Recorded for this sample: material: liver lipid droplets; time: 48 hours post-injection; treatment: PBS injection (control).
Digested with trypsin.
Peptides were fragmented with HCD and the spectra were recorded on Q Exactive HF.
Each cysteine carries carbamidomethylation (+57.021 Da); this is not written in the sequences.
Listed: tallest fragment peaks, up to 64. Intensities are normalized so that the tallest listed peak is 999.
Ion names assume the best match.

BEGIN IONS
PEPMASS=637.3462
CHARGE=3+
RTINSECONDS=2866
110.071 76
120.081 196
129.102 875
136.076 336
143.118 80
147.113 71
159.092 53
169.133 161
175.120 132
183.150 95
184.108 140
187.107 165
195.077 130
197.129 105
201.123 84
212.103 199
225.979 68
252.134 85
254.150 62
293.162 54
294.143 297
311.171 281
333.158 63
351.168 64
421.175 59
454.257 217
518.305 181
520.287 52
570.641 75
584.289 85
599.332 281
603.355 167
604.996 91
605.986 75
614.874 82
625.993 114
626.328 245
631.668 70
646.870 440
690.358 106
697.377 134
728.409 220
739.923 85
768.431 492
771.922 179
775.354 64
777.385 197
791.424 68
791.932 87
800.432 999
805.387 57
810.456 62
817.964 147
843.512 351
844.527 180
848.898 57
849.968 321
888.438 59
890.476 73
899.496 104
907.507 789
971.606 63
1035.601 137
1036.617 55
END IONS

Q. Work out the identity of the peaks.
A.
175.120	y1 +R
584.289	y4 +M[+15.9949]VY
697.377	y5 +L
810.456	y6 +L
907.507	y7 +P
454.257	y7^2+
1035.601	y8 +K
518.305	y8^2+
603.355	y10^2+ +GI
646.870	y11^2+ +S
728.409	y12^2+ +Y
771.922	y13^2+ +S
800.432	y14^2+ +G
849.968	y15^2+ +V
599.332	y16^3+ +P
212.103	b2 +NP
311.171	b3 +V
520.287	y4-CH4SO
843.512	y7-CH4SO
890.476	y7-NH3
971.606	y8-CH4SO
614.874	y11-CH4SO^2+
739.923	y13-CH4SO^2+
768.431	y14-CH4SO^2+
791.424	y14-H2O^2+
817.964	y15-CH4SO^2+
195.077	b2-NH3
293.162	b3-H2O
294.143	b3-NH3
351.168	b4-NH3
184.108	a2
631.668	precursor-NH3^3+
169.133	PV-CO internal
197.129	PV internal
254.150	PVG internal
136.076	imm(Y)
791.932	y14-H2O^2+ M+1

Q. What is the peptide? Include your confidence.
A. NPVGSYSGIKPLLM[+15.9949]VYR
Estimated confidence: near certain, 99%
Also possible: nothing close